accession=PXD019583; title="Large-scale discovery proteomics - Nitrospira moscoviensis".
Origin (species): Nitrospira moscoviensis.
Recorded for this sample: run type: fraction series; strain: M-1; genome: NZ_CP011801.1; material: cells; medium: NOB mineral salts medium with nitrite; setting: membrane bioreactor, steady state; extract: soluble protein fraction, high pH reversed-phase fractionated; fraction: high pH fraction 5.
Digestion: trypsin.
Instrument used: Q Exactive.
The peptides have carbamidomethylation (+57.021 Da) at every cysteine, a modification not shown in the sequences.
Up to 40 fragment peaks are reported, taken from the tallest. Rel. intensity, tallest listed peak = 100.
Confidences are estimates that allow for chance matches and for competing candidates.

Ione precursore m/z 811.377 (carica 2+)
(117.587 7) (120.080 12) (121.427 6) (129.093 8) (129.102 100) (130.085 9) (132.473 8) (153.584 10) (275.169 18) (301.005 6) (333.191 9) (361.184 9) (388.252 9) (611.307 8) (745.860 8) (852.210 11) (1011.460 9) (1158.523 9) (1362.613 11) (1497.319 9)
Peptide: MKGFFYDDETLGAK
Match confidence: 90%
Competing matches: -
Matched intensity: 71% | Bonds covered: 6 of 13 | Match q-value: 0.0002 | Source protein: Elongation factor G (fusA, A0A0K2G9I2) | Position in protein: 181-194 | Taxon: Nitrospira moscoviensis
Ions assigned: 120.080 is imm. F; 129.102 is y1-H2O; 130.085 is y1-NH3; 275.169 is y3; 333.191 is internal KGF; 388.252 is y4; 745.860 is y13^2; 1011.460 is y9; 1158.523 is y10; 1362.613 is y12